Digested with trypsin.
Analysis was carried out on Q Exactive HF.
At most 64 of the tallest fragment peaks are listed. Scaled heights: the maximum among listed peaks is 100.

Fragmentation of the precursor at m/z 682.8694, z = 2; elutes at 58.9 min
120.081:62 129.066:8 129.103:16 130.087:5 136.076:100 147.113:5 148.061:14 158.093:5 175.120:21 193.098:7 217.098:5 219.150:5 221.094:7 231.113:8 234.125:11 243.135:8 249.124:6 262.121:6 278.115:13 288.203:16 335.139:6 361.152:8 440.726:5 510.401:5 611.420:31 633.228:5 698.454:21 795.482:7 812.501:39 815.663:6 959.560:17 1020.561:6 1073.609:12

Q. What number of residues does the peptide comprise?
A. Residues: 12.

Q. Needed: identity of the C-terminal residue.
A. It is arginine (R).

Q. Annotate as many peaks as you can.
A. y1 = 175.120; y2 = 288.203; y5 = 611.420; y6 = 698.454; y7 = 812.501; y8 = 959.560; y9 = 1073.609; b2 = 129.066; y1-NH3 = 158.093; y7-NH3 = 795.482; internal GY-CO = 193.098; internal GY = 221.094; internal NF-CO = 234.125; internal NF = 262.121; internal YN = 278.115; imm. F = 120.081; imm. Y = 136.076

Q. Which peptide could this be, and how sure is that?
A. AGYNFNSPLILR
P(correct): 0.99
Could also be: none

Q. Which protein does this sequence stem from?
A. Alpha-mannosidase (IFM46972_03343, A0A8H3NH76, Aspergillus udagawae), residues 963 to 974; it is shared, with other genes numbering 6.

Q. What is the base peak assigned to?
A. Peak m/z 136.076 -> imm. Y: the immonium ion of tyrosine.